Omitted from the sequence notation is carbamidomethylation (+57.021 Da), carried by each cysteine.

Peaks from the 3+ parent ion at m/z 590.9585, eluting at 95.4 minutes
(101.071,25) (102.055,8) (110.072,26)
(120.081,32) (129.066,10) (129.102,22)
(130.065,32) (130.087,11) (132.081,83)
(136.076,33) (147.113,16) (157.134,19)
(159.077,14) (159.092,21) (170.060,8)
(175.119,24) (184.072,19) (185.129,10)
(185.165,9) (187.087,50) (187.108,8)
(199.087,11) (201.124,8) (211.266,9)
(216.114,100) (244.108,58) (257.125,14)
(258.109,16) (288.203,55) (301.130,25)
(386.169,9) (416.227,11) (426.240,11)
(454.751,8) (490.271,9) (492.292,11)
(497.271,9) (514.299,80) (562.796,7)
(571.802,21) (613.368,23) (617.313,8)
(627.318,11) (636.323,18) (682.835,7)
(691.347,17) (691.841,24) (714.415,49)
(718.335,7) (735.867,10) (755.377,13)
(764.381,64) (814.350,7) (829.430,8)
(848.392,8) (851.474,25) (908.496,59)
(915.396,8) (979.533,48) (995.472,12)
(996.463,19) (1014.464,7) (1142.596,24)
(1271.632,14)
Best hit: GWGAQEYAGHTVPELR
Conf.: 0.99
PTMs: none
Precursor mass error: +2.9 ppm
Bonds covered: 12 of 15
Annotated peaks: y1 175.119 | y2 288.203 | y4 514.299 | y5 613.368 | y6 714.415 | y7 851.474 | y7++ 426.240 | y8 908.496 | y8++ 454.751 | y9 979.533 | y9++ 490.271 | y10 1142.596 | y10++ 571.802 | y11 1271.632 | y11++ 636.323 | y13++ 735.867 | y14++ 764.381 | b2 244.108 | b3 301.130 | y4-NH3 497.271 | y10-H2O++ 562.796 | y11-H2O++ 627.318 | y12-H2O++ 691.347 | y12-NH3++ 691.841 | y14-H2O++ 755.377 | a2 216.114 | int GA 129.066 | int TV 201.124 | int GAQ 257.125 | int QE 258.109 | int GAQE 386.169 | imm Q 101.071 | imm E 102.055 | imm H 110.072 | imm Y 136.076 | imm W 159.092

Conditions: Species of origin: Homo sapiens. Sample details: material: stimulated saliva; extract: LysC and trypsin digest; method: nano-LC C18 reversed phase, Q Exactive HF, top12 DDA HCD. Fragmentation = HCD.